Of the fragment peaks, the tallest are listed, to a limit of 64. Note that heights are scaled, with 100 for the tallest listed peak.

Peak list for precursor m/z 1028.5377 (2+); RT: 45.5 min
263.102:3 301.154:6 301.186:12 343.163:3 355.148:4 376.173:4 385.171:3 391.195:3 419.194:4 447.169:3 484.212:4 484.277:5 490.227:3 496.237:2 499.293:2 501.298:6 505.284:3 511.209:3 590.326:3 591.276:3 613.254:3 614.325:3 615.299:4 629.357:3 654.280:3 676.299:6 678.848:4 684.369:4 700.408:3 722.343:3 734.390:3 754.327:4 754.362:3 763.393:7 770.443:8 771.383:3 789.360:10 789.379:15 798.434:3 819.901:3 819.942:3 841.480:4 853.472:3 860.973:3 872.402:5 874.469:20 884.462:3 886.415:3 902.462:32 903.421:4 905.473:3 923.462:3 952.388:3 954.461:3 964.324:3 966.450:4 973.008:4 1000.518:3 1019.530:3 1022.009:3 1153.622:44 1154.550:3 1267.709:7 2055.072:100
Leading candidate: FDGVAEGLIPQSAAVEGLPGK with an M+1 precursor (90%)
Chemical formula: C92H147N23O30
Calculated monoisotopic mass: 2054.0684 Da
Backbone bonds with an ion: 9 of 20
Source protein: DUF4139 domain-containing protein (CCNA_01089, A0A0H3C7A5)
Location: 115-135
Precursor neutral mass: 2055.061 Da (M+1 peak)
Order not fixed by the main ion series: F1-D2, G3-V4, E6-G7, P10-S12, A14-L18, P19-K21
Fragment matches:
263.102 3 b2
301.154 6 ?
301.186 12 y3
343.163 3 int DGVA
355.148 4 ?
376.173 4 ?
385.171 3 ?
391.195 3 a4
419.194 4 b4
447.169 3 ?
484.212 4 ?
484.277 5 ?
490.227 3 b5
496.237 2 ?
499.293 2 ?
501.298 6 ?
505.284 3 ?
511.209 3 ?
590.326 3 ?
591.276 3 ?
613.254 3 ?
614.325 3 ?
615.299 4 ?
629.357 3 ?
654.280 3 ?
676.299 6 b7
678.848 4 ?
684.369 4 ?
700.408 3 ?
722.343 3 ?
734.390 3 ?
754.327 4 ?
754.362 3 ?
763.393 7 ?
770.443 8 y8
771.383 3 ?
789.360 10 ?
789.379 15 b8
798.434 3 ?
819.901 3 ?
819.942 3 ?
841.480 4 y9
853.472 3 ?
860.973 3 ?
872.402 5 ?
874.469 20 a9
884.462 3 b9-H2O
886.415 3 ?
902.462 32 b9
903.421 4 ?
905.473 3 ?
923.462 3 ?
952.388 3 ?
954.461 3 ?
964.324 3 ?
966.450 4 ?
973.008 4 ?
1000.518 3 ?
1019.530 3 prec-NH3^2
1022.009 3 ?
1153.622 44 y12
1154.550 3 ?
1267.709 7 ?
2055.072 100 prec

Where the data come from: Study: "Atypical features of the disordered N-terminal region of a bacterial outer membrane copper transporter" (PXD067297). The sample was prepared from Caulobacter vibrioides NA1000. Digestion: trypsin. What were the spectra measured on? timsTOF Pro.